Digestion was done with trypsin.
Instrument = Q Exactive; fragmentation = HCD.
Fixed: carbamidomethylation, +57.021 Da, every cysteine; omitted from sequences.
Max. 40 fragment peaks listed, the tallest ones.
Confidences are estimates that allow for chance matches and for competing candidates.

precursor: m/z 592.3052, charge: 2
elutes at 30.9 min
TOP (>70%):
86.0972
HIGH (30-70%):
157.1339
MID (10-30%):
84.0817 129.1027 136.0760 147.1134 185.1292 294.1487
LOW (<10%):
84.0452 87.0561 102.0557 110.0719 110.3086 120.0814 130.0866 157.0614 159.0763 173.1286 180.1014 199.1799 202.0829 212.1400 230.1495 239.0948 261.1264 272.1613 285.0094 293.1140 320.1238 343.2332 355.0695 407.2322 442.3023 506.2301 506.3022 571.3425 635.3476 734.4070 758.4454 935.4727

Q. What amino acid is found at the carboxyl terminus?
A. K, lysine.

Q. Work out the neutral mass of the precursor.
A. It is 1182.596 Da, since (m/z − 1.00728) × 2 gives that value.

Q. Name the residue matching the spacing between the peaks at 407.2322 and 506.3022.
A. Delta = 99.0700; match: valine (V) (residue mass 99.0684).

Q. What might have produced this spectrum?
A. LASNYEVIM(+15.99)K
Assignment confidence: 0.99

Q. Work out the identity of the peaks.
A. 84.05 immonium E-H2O, 84.08 immonium K-NH3, 86.10 immonium L/I, 87.06 immonium N, 102.06 immonium E, 129.10 y1-H2O, 130.09 y1-NH3, 136.08 immonium Y, 147.11 y1, 157.13 a2, 159.08 int. AS, 185.13 b2, 202.08 int. SN, 230.15 y2-CH4SO, 261.13 int. IM(+15.99), 272.16 b3, 293.11 int. YE, 294.15 y2, 343.23 y3-CH4SO, 407.23 y3, 442.30 y4-CH4SO, 506.23 int. NYEV, 506.30 y4, 571.34 y5-CH4SO, 635.35 y5, 734.41 y6-CH4SO

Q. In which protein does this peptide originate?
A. DNA-directed RNA polymerase I subunit RPA1 (POLR1A, O95602), residues 1040 to 1049.

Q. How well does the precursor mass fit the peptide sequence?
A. The deviation from the calculated m/z of 592.3050 is +0.3 ppm.

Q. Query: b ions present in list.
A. b2 and b3.